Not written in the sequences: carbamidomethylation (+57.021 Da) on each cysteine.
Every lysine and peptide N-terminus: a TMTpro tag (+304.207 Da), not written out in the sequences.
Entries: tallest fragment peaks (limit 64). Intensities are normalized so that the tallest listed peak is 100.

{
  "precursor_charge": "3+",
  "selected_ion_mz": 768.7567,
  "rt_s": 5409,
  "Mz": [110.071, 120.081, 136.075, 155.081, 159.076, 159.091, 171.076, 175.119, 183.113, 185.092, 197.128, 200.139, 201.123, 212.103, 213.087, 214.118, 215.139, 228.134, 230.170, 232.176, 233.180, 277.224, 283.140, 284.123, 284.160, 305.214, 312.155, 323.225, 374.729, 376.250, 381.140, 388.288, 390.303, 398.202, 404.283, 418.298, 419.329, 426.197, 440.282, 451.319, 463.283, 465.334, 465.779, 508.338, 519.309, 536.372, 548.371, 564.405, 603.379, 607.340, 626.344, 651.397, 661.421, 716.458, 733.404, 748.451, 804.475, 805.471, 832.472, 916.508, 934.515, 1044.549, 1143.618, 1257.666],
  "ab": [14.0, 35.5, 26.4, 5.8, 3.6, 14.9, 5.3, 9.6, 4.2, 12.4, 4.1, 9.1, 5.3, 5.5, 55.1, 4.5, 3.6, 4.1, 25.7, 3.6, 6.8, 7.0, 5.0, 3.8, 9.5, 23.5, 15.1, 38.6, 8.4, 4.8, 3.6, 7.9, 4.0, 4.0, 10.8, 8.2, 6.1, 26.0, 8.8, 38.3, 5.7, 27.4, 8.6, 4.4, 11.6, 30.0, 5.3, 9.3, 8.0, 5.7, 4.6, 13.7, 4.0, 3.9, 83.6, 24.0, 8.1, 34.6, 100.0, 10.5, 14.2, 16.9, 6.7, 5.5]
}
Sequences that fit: not identified

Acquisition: Species: Homo sapiens. Proteolysis: trypsin. Acquisition details: instrument Orbitrap Exploris 480, fragmentation HCD.